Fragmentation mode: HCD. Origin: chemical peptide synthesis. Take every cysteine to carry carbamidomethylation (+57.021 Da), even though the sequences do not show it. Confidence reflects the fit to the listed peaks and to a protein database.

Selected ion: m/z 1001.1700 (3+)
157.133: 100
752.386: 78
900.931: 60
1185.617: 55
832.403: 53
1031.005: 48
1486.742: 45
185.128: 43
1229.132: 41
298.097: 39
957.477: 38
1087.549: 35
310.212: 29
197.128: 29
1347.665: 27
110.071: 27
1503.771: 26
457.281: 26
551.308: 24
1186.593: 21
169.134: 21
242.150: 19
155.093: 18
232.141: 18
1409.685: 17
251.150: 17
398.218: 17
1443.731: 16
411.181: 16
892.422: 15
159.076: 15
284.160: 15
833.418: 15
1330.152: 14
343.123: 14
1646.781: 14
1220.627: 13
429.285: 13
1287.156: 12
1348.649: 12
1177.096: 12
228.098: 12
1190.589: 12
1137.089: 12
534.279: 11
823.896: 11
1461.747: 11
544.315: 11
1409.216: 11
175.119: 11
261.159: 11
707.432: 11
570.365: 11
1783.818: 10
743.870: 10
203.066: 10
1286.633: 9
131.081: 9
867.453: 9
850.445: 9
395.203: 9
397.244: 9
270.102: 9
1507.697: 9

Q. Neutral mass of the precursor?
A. Result 3000.488 Da; calc: (m/z − 1.00728) × 3.

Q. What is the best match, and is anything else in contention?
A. ALGTSDSPVLFIHCPGAAGTAQGLEYRGR (confidence 0.99)

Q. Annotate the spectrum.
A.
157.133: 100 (a2)
752.386: 78 (y15++)
900.931: 60 (y17++)
1185.617: 55 (y22++)
832.403: 53 (y16++)
1031.005: 48 (y19++)
1486.742: 45 (y15-NH3)
185.128: 43 (b2)
1229.132: 41 (y23++)
298.097: 39 (int(HC))
957.477: 38 (y18++)
1087.549: 35 (y20++)
310.212: 29 (int(PVL))
197.128: 29 (int(PV))
1347.665: 27 (unassigned)
110.071: 27 (imm(H))
1503.771: 26 (y15)
457.281: 26 (int(PVLF))
551.308: 24 (y4)
1186.593: 21 (unassigned)
169.134: 21 (int(PV-CO))
242.150: 19 (b3)
155.093: 18 (unassigned)
232.141: 18 (y2)
1409.685: 17 (unassigned)
251.150: 17 (int(IH))
398.218: 17 (int(FIH))
1443.731: 16 (unassigned)
411.181: 16 (int(IHC))
892.422: 15 (y17-NH3++)
159.076: 15 (int(GT))
284.160: 15 (int(SPV))
833.418: 15 (y7-NH3)
1330.152: 14 (y25++)
343.123: 14 (unassigned)
1646.781: 14 (y16-NH3)
1220.627: 13 (y23-NH3++)
429.285: 13 (unassigned)
1287.156: 12 (unassigned)
1348.649: 12 (unassigned)
1177.096: 12 (y22-NH3++)
228.098: 12 (unassigned)
1190.589: 12 (y11-NH3)
1137.089: 12 (y21++)
534.279: 11 (y4-NH3)
823.896: 11 (y16-NH3++)
1461.747: 11 (unassigned)
544.315: 11 (unassigned)
1409.216: 11 (y27++)
175.119: 11 (y1)
261.159: 11 (int(LF))
707.432: 11 (unassigned)
570.365: 11 (int(PVLFI))
1783.818: 10 (y17-NH3)
743.870: 10 (y15-NH3++)
203.066: 10 (int(SD))
1286.633: 9 (y24++)
131.081: 9 (int(GT-CO))
867.453: 9 (unassigned)
850.445: 9 (y7)
395.203: 9 (unassigned)
397.244: 9 (int(SPVL))
270.102: 9 (int(HC-CO))
1507.697: 9 (unassigned)

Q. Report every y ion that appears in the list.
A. y1, y2, y4, y7, y15, y16, y17, y18, y19, y20, y21, y22, y23, y24, y25 and y27.